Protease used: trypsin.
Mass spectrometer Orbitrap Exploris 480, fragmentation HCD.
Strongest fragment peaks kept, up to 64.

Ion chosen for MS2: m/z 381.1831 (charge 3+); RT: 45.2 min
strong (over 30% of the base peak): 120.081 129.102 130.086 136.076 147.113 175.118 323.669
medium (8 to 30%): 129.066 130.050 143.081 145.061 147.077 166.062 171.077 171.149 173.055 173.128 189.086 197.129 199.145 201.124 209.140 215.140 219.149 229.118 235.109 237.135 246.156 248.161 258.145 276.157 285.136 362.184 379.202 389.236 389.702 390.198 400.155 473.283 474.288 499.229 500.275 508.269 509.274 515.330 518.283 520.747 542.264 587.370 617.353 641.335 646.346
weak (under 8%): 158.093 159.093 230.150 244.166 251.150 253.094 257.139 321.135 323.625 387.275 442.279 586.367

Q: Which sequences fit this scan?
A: TDFHVYMTK
Conf.: 99%

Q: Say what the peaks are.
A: 120.081 -> F immonium, 129.102 -> y1-H2O, 130.086 -> y1-NH3, 136.076 -> Y immonium, 147.113 -> y1, 189.086 -> a2, 230.150 -> y2-H2O, 248.161 -> y2, 379.202 -> y3, 389.702 -> y6²⁺, 499.229 -> int(DFHV), 520.747 -> y8²⁺, 542.264 -> y4, 641.335 -> y5

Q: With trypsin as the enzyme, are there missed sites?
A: No site was missed.

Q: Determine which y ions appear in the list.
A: y1, y2, y3, y4, y5, y6 and y8.